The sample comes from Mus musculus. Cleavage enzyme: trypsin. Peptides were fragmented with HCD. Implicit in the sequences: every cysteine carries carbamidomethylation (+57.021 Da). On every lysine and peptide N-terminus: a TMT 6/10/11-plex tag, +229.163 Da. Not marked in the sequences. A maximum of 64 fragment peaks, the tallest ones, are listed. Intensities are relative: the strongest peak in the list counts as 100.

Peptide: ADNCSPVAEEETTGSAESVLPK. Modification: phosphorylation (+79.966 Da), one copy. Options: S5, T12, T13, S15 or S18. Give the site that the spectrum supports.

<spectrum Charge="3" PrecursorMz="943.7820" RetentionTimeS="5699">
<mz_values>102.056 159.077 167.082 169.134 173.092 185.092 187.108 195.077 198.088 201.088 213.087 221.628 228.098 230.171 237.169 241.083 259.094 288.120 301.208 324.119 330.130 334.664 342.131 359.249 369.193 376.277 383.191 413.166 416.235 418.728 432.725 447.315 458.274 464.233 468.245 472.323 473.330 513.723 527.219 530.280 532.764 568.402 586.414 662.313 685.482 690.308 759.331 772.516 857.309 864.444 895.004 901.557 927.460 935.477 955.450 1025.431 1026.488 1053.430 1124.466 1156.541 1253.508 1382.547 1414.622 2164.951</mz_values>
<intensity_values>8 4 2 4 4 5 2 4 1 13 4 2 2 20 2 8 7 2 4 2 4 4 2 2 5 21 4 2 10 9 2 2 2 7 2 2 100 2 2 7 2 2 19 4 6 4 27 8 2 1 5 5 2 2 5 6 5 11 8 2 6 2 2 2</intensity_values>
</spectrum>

S5, not T12, is consistent with b7 at 1053.430, b8 at 1124.466 and b9 at 1253.508. The modification must be on S5, not on T13, to fit b7 at 1053.430, b8 at 1124.466 and b9 at 1253.508. Modification at S5 explains b7 at 1053.430, b8 at 1124.466 and b9 at 1253.508; modification at S15 does not. Position of the modification: S5. Written out: ADNCS[Phospho]PVAEEETTGSAESVLPK.

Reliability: 99%
Assigned peaks:
* 102.056 = imm(E)
* 159.077 = TG internal
* 173.092 = AE-CO internal
* 187.108 = SV internal
* 201.088 = AE internal
* 230.171 = cleaved tag
* 237.169 = y2 2+
* 241.083 = EE-H2O internal
* 259.094 = EE internal
* 288.120 = SAE internal
* 301.208 = b1
* 330.130 = AEE internal
* 359.249 = y1-NH3
* 376.277 = y1
* 416.235 = b2
* 473.330 = y2
* 530.280 = b3
* 568.402 = y3-H2O
* 586.414 = y3
* 662.313 = a4
* 685.482 = y4
* 690.308 = b4
* 759.331 = b5-H3PO4
* 772.516 = y5
* 857.309 = b5
* 901.557 = y6
* 955.450 = b7-H3PO4
* 1025.431 = a7
* 1026.488 = b8-H3PO4
* 1053.430 = b7
* 1124.466 = b8
* 1253.508 = b9
* 1382.547 = b10